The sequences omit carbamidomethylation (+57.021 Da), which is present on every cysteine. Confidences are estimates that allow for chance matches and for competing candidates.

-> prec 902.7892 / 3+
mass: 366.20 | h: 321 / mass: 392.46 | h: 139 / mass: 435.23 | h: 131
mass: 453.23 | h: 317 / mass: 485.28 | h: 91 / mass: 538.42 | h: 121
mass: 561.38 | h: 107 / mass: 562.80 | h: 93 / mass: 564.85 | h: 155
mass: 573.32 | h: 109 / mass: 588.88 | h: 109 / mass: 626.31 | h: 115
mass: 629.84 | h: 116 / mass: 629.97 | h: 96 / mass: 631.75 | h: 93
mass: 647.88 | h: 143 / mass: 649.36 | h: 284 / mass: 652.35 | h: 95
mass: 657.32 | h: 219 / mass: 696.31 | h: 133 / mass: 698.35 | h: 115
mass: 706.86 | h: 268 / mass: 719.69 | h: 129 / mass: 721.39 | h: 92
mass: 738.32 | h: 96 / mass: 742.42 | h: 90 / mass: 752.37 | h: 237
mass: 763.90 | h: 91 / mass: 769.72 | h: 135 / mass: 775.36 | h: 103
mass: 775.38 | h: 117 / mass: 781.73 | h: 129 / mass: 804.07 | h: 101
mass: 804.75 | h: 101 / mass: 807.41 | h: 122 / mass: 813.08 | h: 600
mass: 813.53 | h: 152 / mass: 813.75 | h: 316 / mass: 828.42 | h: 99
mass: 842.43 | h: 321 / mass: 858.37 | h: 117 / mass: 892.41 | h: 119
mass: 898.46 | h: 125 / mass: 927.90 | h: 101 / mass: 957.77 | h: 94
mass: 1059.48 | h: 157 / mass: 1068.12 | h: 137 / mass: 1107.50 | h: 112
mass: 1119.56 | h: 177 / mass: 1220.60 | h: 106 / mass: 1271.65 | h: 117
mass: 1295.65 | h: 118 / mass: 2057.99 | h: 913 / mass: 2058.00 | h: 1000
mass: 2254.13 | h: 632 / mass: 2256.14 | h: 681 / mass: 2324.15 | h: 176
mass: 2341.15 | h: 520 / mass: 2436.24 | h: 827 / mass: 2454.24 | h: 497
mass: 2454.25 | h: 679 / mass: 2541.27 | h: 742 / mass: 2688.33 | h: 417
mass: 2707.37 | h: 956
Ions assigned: -
Sequences that fit: not identified

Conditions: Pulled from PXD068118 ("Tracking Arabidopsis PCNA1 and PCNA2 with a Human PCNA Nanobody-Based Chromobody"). This sample is of Arabidopsis thaliana origin. Experimental condition: material: flower buds; genotype: pPCNA1-PCNA1-TagRFP expressing; treatment: pull-down with RFP-Trap; extract: formaldehyde cross-linked RFP-Trap immunoprecipitate. The digestion used trypsin. MS/MS acquired on timsTOF Pro 2.